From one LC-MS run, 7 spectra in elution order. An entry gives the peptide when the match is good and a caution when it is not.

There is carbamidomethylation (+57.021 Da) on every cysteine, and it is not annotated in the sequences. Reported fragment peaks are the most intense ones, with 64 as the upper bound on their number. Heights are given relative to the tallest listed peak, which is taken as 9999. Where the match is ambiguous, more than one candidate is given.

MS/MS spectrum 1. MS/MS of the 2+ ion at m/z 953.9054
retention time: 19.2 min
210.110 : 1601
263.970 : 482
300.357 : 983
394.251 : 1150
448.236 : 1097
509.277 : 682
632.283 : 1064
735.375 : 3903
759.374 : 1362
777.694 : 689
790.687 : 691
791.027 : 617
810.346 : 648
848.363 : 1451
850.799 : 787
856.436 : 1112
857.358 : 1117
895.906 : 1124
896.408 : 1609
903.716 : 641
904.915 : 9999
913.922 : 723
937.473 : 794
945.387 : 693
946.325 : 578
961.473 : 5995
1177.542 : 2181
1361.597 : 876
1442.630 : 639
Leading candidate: K[+4.0251]AEDS[+79.9663]DSEPEPEDNVR[+6.0201]
Conf.: highly likely, 90%
Runners-up: none
Formula: C66[13C]6H110[2H]4N21O37P
Calculated mass: 1905.7874 Da
Error: +4.6 ppm
Cleavages seen: 6 of 15
Organism: Homo sapiens
Assigned peaks:
210.110 : 1601 <?>
263.970 : 482 <?>
300.357 : 983 <?>
394.251 : 1150 <y3>
448.236 : 1097 <b4>
509.277 : 682 <y4>
632.283 : 1064 <b6-H3PO4>
735.375 : 3903 <y6>
759.374 : 1362 <?>
777.694 : 689 <?>
790.687 : 691 <?>
791.027 : 617 <?>
810.346 : 648 <?>
848.363 : 1451 <b8-H3PO4>
850.799 : 787 <?>
856.436 : 1112 <?>
857.358 : 1117 <?>
895.906 : 1124 <?>
896.408 : 1609 <?>
903.716 : 641 <?>
904.915 : 9999 <parent-H3PO4++>
913.922 : 723 <?>
937.473 : 794 <?>
945.387 : 693 <parent-NH3++>
946.325 : 578 <b8>
961.473 : 5995 <y8>
1177.542 : 2181 <y10>
1361.597 : 876 <y12-H3PO4>
1442.630 : 639 <?>

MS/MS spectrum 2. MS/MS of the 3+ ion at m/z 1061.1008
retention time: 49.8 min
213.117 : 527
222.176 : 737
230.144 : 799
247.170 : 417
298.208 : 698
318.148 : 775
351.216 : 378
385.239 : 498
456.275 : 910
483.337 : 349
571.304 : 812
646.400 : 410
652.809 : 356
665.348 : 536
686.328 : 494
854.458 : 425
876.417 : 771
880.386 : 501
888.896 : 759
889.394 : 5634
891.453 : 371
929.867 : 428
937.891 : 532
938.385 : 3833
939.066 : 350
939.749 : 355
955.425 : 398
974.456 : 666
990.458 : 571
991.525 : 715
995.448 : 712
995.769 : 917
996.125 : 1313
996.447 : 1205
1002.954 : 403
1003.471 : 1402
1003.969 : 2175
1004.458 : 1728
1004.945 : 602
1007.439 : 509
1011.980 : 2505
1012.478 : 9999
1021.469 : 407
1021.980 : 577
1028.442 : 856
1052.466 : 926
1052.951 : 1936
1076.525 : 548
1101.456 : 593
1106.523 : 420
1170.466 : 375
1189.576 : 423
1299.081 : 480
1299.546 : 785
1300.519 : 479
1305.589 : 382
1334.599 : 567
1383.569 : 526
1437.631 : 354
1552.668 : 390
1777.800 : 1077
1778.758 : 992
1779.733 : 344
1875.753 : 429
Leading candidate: GLM[+15.9949]AGGR[+6.0201]PEGQYS[+79.9663]EDEDT[+79.9663]DTDEYK[+4.0251]EAK[+4.0251]
Conf.: more likely than not, 75%
Runners-up: GLM[+15.9949]AGGR[+6.0201]PEGQYS[+79.9663]EDEDTDT[+79.9663]DEYK[+4.0251]EAK[+4.0251] - less likely, 5%; GLM[+15.9949]AGGR[+6.0201]PEGQY[+79.9663]SEDEDT[+79.9663]DTDEYK[+4.0251]EAK[+4.0251] - less likely, 5%
Organism: Homo sapiens
Assigned peaks for the leading candidate:
213.117 : 527 <?>
222.176 : 737 <y2>
230.144 : 799 <?>
247.170 : 417 <?>
298.208 : 698 <?>
318.148 : 775 <b3>
351.216 : 378 <y3>
385.239 : 498 <?>
456.275 : 910 <?>
483.337 : 349 <y4>
571.304 : 812 <?>
646.400 : 410 <y5>
652.809 : 356 <y11-H3PO4++>
665.348 : 536 <b7>
686.328 : 494 <?>
854.458 : 425 <?>
876.417 : 771 <?>
880.386 : 501 <?>
888.896 : 759 <?>
889.394 : 5634 <?>
891.453 : 371 <b9>
929.867 : 428 <?>
937.891 : 532 <?>
938.385 : 3833 <?>
939.066 : 350 <?>
939.749 : 355 <?>
955.425 : 398 <?>
974.456 : 666 <?>
990.458 : 571 <?>
991.525 : 715 <y8>
995.448 : 712 <?>
995.769 : 917 <?>
996.125 : 1313 <?>
996.447 : 1205 <?>
1002.954 : 403 <?>
1003.471 : 1402 <?>
1003.969 : 2175 <?>
1004.458 : 1728 <?>
1004.945 : 602 <?>
1007.439 : 509 <?>
1011.980 : 2505 <?>
1012.478 : 9999 <?>
1021.469 : 407 <?>
1021.980 : 577 <?>
1028.442 : 856 <parent-H3PO4+++>
1052.466 : 926 <?>
1052.951 : 1936 <?>
1076.525 : 548 <b11>
1101.456 : 593 <?>
1106.523 : 420 <?>
1170.466 : 375 <?>
1189.576 : 423 <y10-H3PO4>
1299.081 : 480 <?>
1299.546 : 785 <?>
1300.519 : 479 <?>
1305.589 : 382 <?>
1334.599 : 567 <?>
1383.569 : 526 <y24-H3PO4++>
1437.631 : 354 <b14-H3PO4>
1552.668 : 390 <b15-H3PO4>
1777.800 : 1077 <?>
1778.758 : 992 <?>
1779.733 : 344 <?>
1875.753 : 429 <?>

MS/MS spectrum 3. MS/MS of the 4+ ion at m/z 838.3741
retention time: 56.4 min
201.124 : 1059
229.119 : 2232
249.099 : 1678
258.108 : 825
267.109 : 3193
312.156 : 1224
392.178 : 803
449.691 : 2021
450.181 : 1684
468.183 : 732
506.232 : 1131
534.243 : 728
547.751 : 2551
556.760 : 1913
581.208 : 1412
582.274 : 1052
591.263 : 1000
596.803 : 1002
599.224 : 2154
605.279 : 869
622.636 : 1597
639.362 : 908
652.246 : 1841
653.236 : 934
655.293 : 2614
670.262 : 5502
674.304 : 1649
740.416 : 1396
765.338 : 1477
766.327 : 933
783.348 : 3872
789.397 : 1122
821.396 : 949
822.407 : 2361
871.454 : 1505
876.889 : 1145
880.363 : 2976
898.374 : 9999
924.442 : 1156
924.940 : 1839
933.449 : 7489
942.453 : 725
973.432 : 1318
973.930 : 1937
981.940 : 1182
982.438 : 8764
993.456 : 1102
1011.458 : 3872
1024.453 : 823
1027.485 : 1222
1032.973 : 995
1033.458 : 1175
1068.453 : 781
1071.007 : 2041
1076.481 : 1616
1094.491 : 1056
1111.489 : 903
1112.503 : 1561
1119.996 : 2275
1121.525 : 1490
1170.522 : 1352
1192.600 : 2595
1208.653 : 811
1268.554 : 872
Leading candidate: EHSNMAIDLTSSTPNGQHAS[+79.9663]PSHMTSTNSVK[+4.0251]
Conf.: almost certain, 99%
Runners-up: none
Formula: C132H209[2H]4N42O54PS2
Calculated mass: 3349.4642 Da
Error: +0.9 ppm
Cleavages seen: 16 of 30
Organism: Homo sapiens
Assigned peaks:
201.124 : 1059 <internal-ID-CO>
229.119 : 2232 <internal-ID>
249.099 : 1678 <b2-H2O>
258.108 : 825 <?>
267.109 : 3193 <b2>
312.156 : 1224 <?>
392.178 : 803 <b7++>
449.691 : 2021 <b8++>
450.181 : 1684 <b4-H2O>
468.183 : 732 <b4>
506.232 : 1131 <b9++>
534.243 : 728 <internal-PNGQH>
547.751 : 2551 <b10-H2O++>
556.760 : 1913 <b10++>
581.208 : 1412 <b5-H2O>
582.274 : 1052 <?>
591.263 : 1000 <b11-H2O++>
596.803 : 1002 <y11++>
599.224 : 2154 <b5>
605.279 : 869 <internal-PNGQHA>
622.636 : 1597 <?>
639.362 : 908 <y6>
652.246 : 1841 <b6-H2O>
653.236 : 934 <b6-NH3>
655.293 : 2614 <y18+++>
670.262 : 5502 <b6>
674.304 : 1649 <?>
740.416 : 1396 <y7>
765.338 : 1477 <b7-H2O>
766.327 : 933 <b7-NH3>
783.348 : 3872 <b7>
789.397 : 1122 <?>
821.396 : 949 <?>
822.407 : 2361 <?>
871.454 : 1505 <y8>
876.889 : 1145 <y16++>
880.363 : 2976 <b8-H2O>
898.374 : 9999 <b8>
924.442 : 1156 <?>
924.940 : 1839 <?>
933.449 : 7489 <y18-H3PO4++>
942.453 : 725 <?>
973.432 : 1318 <y18-H2O++>
973.930 : 1937 <y18-NH3++>
981.940 : 1182 <?>
982.438 : 8764 <y18++>
993.456 : 1102 <b9-H2O>
1011.458 : 3872 <b9>
1024.453 : 823 <y19-NH3++>
1027.485 : 1222 <y20-H3PO4++>
1032.973 : 995 <y19++>
1033.458 : 1175 <?>
1068.453 : 781 <?>
1071.007 : 2041 <y21-H3PO4++>
1076.481 : 1616 <y20++>
1094.491 : 1056 <b10-H2O>
1111.489 : 903 <y21-NH3++>
1112.503 : 1561 <b10>
1119.996 : 2275 <y21++>
1121.525 : 1490 <y22-H3PO4++>
1170.522 : 1352 <y22++>
1192.600 : 2595 <y11>
1208.653 : 811 <?>
1268.554 : 872 <b12-H2O>

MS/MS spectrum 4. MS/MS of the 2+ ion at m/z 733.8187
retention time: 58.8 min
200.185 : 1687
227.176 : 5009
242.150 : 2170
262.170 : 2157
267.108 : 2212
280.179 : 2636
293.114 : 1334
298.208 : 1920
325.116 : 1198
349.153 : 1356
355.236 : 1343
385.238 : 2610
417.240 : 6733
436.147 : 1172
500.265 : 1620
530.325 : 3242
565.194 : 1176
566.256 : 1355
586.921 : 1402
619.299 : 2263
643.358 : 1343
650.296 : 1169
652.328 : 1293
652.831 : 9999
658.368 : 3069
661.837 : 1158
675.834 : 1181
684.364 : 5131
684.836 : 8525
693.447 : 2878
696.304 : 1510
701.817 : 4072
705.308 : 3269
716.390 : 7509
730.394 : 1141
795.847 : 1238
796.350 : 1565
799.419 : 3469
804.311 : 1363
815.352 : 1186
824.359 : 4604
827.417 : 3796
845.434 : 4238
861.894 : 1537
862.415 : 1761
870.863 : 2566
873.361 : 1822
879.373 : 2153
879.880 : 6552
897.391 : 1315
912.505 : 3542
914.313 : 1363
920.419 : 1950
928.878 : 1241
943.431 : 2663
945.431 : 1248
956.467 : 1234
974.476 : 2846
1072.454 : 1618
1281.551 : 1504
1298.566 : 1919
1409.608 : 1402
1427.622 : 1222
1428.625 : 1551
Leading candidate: no peptide assigned

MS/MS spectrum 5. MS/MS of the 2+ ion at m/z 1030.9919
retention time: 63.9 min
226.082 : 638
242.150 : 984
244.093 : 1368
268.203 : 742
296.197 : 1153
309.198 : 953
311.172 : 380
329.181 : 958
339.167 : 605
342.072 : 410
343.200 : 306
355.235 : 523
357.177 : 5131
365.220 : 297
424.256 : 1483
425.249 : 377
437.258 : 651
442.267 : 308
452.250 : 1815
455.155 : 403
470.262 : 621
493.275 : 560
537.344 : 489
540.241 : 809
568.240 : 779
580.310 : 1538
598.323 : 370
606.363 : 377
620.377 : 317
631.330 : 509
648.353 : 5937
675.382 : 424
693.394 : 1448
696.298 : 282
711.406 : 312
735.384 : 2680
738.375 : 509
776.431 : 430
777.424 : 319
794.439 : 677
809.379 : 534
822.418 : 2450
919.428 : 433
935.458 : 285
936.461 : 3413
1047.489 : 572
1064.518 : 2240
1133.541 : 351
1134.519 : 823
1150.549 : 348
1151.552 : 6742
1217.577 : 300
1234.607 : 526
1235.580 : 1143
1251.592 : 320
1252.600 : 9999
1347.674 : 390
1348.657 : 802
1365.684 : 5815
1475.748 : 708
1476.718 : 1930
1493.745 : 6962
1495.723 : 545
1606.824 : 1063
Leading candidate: SSS[+79.9663]LIQLTSQNSSPNQQR[+6.0201]
Conf.: more likely than not, 70%
Runners-up: SS[+79.9663]SLIQLTSQNSSPNQQR[+6.0201] - less likely, 20%; S[+79.9663]SSLIQLTSQNSSPNQQR[+6.0201] - less likely, 10%
Organism: Homo sapiens
Assigned peaks for the leading candidate:
226.082 : 638 <?>
242.150 : 984 <internal-IQ>
244.093 : 1368 <b3-H3PO4>
268.203 : 742 <?>
296.197 : 1153 <?>
309.198 : 953 <y2>
311.172 : 380 <?>
329.181 : 958 <?>
339.167 : 605 <?>
342.072 : 410 <b3>
343.200 : 306 <internal-QLT>
355.235 : 523 <internal-LIQ>
357.177 : 5131 <b4-H3PO4>
365.220 : 297 <?>
424.256 : 1483 <?>
425.249 : 377 <?>
437.258 : 651 <y3>
442.267 : 308 <?>
452.250 : 1815 <?>
455.155 : 403 <b4>
470.262 : 621 <b5-H3PO4>
493.275 : 560 <?>
537.344 : 489 <?>
540.241 : 809 <a5>
568.240 : 779 <b5>
580.310 : 1538 <?>
598.323 : 370 <b6-H3PO4>
606.363 : 377 <?>
620.377 : 317 <?>
631.330 : 509 <y5-NH3>
648.353 : 5937 <y5>
675.382 : 424 <?>
693.394 : 1448 <?>
696.298 : 282 <b6>
711.406 : 312 <b7-H3PO4>
735.384 : 2680 <y6>
738.375 : 509 <y13-H2O++>
776.431 : 430 <?>
777.424 : 319 <?>
794.439 : 677 <?>
809.379 : 534 <b7>
822.418 : 2450 <y7>
919.428 : 433 <y8-NH3>
935.458 : 285 <?>
936.461 : 3413 <y8>
1047.489 : 572 <y9-NH3>
1064.518 : 2240 <y9>
1133.541 : 351 <y10-H2O>
1134.519 : 823 <y10-NH3>
1150.549 : 348 <?>
1151.552 : 6742 <y10>
1217.577 : 300 <?>
1234.607 : 526 <?>
1235.580 : 1143 <y11-NH3>
1251.592 : 320 <?>
1252.600 : 9999 <y11>
1347.674 : 390 <y12-H2O>
1348.657 : 802 <y12-NH3>
1365.684 : 5815 <y12>
1475.748 : 708 <?>
1476.718 : 1930 <y13-NH3>
1493.745 : 6962 <y13>
1495.723 : 545 <?>
1606.824 : 1063 <y14>

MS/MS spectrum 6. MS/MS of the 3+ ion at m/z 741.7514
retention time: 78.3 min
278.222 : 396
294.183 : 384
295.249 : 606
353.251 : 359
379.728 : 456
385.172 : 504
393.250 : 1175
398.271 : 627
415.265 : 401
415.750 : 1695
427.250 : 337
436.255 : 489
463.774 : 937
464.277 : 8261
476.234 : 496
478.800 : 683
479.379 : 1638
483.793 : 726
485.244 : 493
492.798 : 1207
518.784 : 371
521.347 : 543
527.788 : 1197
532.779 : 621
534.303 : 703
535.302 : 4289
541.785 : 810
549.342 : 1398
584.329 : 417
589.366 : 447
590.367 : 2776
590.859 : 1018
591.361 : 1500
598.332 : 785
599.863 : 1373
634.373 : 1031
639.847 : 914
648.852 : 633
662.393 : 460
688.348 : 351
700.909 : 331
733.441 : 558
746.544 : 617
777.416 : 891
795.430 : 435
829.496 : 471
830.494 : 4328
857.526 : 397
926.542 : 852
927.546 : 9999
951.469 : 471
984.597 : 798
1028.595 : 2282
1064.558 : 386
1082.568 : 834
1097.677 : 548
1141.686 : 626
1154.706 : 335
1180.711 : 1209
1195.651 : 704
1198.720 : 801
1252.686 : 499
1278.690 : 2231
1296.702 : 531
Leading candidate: K[+4.0251]R[+6.0201]PES[+79.9663]PPSILTPPVVPTADK[+4.0251]
Conf.: almost certain, 98%
Runners-up: none
Formula: C90[13C]6H154[2H]8N25O32P
Calculated mass: 2222.2259 Da
Error: +2.9 ppm
Cleavages seen: 11 of 19
Organism: Homo sapiens
Assigned peaks:
278.222 : 396 <b2-NH3>
294.183 : 384 <internal-PPV>
295.249 : 606 <b2>
353.251 : 359 <?>
379.728 : 456 <?>
385.172 : 504 <internal-PTAD>
393.250 : 1175 <internal-PPVV>
398.271 : 627 <?>
415.265 : 401 <?>
415.750 : 1695 <y8++>
427.250 : 337 <?>
436.255 : 489 <b8-H3PO4++>
463.774 : 937 <?>
464.277 : 8261 <y9++>
476.234 : 496 <?>
478.800 : 683 <?>
479.379 : 1638 <?>
483.793 : 726 <?>
485.244 : 493 <b8++>
492.798 : 1207 <b9-H3PO4++>
518.784 : 371 <?>
521.347 : 543 <b4>
527.788 : 1197 <?>
532.779 : 621 <b9-H2O++>
534.303 : 703 <?>
535.302 : 4289 <y5>
541.785 : 810 <b9++>
549.342 : 1398 <b10-H3PO4++>
584.329 : 417 <?>
589.366 : 447 <?>
590.367 : 2776 <b5-H3PO4>
590.859 : 1018 <?>
591.361 : 1500 <?>
598.332 : 785 <b10++>
599.863 : 1373 <b11-H3PO4++>
634.373 : 1031 <y6>
639.847 : 914 <b11-H2O++>
648.852 : 633 <b11++>
662.393 : 460 <y13-H2O++>
688.348 : 351 <b5>
700.909 : 331 <?>
733.441 : 558 <y7>
746.544 : 617 <?>
777.416 : 891 <?>
795.430 : 435 <?>
829.496 : 471 <?>
830.494 : 4328 <y8>
857.526 : 397 <?>
926.542 : 852 <?>
927.546 : 9999 <y9>
951.469 : 471 <b8-H2O>
984.597 : 798 <b9-H3PO4>
1028.595 : 2282 <y10>
1064.558 : 386 <b9-H2O>
1082.568 : 834 <b9>
1097.677 : 548 <b10-H3PO4>
1141.686 : 626 <y11>
1154.706 : 335 <?>
1180.711 : 1209 <?>
1195.651 : 704 <b10>
1198.720 : 801 <b11-H3PO4>
1252.686 : 499 <?>
1278.690 : 2231 <b11-H2O>
1296.702 : 531 <b11>

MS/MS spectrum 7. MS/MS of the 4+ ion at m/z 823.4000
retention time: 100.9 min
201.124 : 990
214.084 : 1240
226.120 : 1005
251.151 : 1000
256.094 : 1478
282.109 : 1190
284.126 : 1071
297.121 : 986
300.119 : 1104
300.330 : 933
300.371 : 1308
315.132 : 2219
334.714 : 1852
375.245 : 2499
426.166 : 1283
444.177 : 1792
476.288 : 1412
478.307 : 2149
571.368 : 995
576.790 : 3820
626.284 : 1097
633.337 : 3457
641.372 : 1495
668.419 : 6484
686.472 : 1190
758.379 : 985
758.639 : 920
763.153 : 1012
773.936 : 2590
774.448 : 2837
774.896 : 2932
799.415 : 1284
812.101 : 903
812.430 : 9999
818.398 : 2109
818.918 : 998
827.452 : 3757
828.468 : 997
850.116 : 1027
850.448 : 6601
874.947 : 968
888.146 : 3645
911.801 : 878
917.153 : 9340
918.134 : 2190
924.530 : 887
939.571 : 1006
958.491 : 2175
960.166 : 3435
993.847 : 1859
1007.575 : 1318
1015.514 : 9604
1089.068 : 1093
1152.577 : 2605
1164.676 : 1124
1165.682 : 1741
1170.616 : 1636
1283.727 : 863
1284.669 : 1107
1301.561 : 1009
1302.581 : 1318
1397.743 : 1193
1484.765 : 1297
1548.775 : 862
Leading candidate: SGS[+79.9663]TESLNPR[+6.0201]PQTTISPADLHGMWYPTVR[+6.0201]
Conf.: less likely, 35%
Runners-up: S[+79.9663]GSTESLNPR[+6.0201]PQTTISPADLHGMWYPTVR[+6.0201] - less likely, 20%; SGSTES[+79.9663]LNPR[+6.0201]PQTTISPADLHGMWYPTVR[+6.0201] - less likely, 20%; SGSTESLNPR[+6.0201]PQT[+79.9663]TISPADLHGMWYPTVR[+6.0201] - less likely, 10%; anything else - less likely, 15%
Organism: Homo sapiens
Assigned peaks for the leading candidate:
201.124 : 990 <internal-SL>
214.084 : 1240 <b3-H3PO4>
226.120 : 1005 <internal-PQ>
251.151 : 1000 <internal-LH>
256.094 : 1478 <?>
282.109 : 1190 <?>
284.126 : 1071 <internal-PAD>
297.121 : 986 <?>
300.119 : 1104 <?>
300.330 : 933 <?>
300.371 : 1308 <?>
315.132 : 2219 <b4-H3PO4>
334.714 : 1852 <?>
375.245 : 2499 <?>
426.166 : 1283 <?>
444.177 : 1792 <b5-H3PO4>
476.288 : 1412 <?>
478.307 : 2149 <y4>
571.368 : 995 <?>
576.790 : 3820 <y9++>
626.284 : 1097 <?>
633.337 : 3457 <y10++>
641.372 : 1495 <y5>
668.419 : 6484 <?>
686.472 : 1190 <?>
758.379 : 985 <?>
758.639 : 920 <?>
763.153 : 1012 <?>
773.936 : 2590 <?>
774.448 : 2837 <?>
774.896 : 2932 <y13++>
799.415 : 1284 <?>
812.101 : 903 <?>
812.430 : 9999 <y21+++>
818.398 : 2109 <y14++>
818.918 : 998 <?>
827.452 : 3757 <y6>
828.468 : 997 <?>
850.116 : 1027 <?>
850.448 : 6601 <y22+++>
874.947 : 968 <y15++>
888.146 : 3645 <y23+++>
911.801 : 878 <?>
917.153 : 9340 <y24+++>
918.134 : 2190 <?>
924.530 : 887 <?>
939.571 : 1006 <?>
958.491 : 2175 <y7>
960.166 : 3435 <y25+++>
993.847 : 1859 <y26+++>
1007.575 : 1318 <?>
1015.514 : 9604 <y8>
1089.068 : 1093 <?>
1152.577 : 2605 <y9>
1164.676 : 1124 <?>
1165.682 : 1741 <?>
1170.616 : 1636 <?>
1283.727 : 863 <?>
1284.669 : 1107 <?>
1301.561 : 1009 <?>
1302.581 : 1318 <?>
1397.743 : 1193 <?>
1484.765 : 1297 <?>
1548.775 : 862 <y13>

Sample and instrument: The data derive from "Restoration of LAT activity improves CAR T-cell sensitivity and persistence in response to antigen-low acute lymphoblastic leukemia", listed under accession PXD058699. The sample analysed here came from Homo sapiens. Experimental condition: strain: Jurkat (CD22BBz CAR clone) co-incubated with NALM6; material: cells; time: 15 min co-incubation; extract: phosphopeptides (TiO2 and Fe-NTA enrichment); fraction: high pH fraction 6. Digested with trypsin. The mass spectrometer used was Q Exactive HF-X, with HCD as the fragmentation method.